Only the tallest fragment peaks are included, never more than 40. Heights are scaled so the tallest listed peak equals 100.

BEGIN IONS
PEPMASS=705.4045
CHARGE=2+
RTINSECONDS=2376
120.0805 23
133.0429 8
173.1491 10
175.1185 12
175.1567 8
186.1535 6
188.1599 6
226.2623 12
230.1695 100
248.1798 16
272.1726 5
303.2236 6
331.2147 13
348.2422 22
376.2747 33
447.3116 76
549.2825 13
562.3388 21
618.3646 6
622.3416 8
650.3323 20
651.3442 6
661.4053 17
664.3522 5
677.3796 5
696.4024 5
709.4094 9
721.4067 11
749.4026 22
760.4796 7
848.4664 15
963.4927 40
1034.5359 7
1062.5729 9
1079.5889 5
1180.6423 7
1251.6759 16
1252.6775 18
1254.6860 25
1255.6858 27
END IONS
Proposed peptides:
1) (tmt)-TW(diox)TVVDAK(tmt), 0.90
Modified residues: a TMT 6/10/11-plex tag on the N-terminus, dioxidation on W2 and a TMT 6/10/11-plex tag on K8; Calculated monoisotopic mass: 1408.7968 Da; Error: -1.7 ppm; Bonds covered: 7 of 7; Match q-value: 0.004; Observed mass: 1408.794 Da
Fragment assignments: 376.2747: y1; 447.3116: y2; 562.3388: y3; 661.4053: y4; 760.4796: y5; 1079.5889: y7; 331.2147: b1; 549.2825: b2; 650.3323: b3; 749.4026: b4; 848.4664: b5; 963.4927: b6; 1034.5359: b7; 1062.5729: y7-NH3; 303.2236: a1; 622.3416: a3; 721.4067: a4; 696.4024: p-H2O++; 230.1695: whole tag

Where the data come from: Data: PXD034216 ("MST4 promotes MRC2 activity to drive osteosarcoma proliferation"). In terms of species, the sample is from Homo sapiens. Proteolysis: trypsin. For these measurements the instrument was Orbitrap Fusion and fragmentation was done by HCD.